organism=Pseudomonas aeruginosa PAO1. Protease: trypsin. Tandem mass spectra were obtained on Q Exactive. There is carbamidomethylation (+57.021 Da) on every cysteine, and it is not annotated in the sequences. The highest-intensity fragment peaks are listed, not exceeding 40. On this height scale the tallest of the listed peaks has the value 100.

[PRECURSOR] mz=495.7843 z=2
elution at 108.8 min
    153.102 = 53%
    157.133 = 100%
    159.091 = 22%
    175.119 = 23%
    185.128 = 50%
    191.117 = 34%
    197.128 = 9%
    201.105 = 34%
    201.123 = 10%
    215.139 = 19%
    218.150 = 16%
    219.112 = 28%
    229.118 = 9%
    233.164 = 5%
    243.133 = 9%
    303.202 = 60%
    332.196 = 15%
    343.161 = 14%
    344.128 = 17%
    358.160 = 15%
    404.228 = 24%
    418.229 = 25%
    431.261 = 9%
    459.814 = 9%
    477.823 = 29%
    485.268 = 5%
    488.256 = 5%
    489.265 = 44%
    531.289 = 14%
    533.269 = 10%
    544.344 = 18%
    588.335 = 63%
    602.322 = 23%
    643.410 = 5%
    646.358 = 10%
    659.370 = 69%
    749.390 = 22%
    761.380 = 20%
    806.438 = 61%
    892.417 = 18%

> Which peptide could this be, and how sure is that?
ALFAVADGVK, very strong

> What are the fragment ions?
157.133: a2; 185.128: b2; 191.117: internal-FA-CO; 219.112: internal-FA; 303.202: y3; 332.196: b3; 343.161: internal-VADG; 418.229: y4; 431.261: internal-LFAV; 489.265: y5; 588.335: y6; 659.370: y7; 806.438: y8

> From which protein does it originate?
P-type Zn(2+) transporter (PA3690, Q9HXV0), residues 557 to 566.

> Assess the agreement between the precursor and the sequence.
Taking 495.7846 as the calculated m/z, the error equals -0.5 ppm.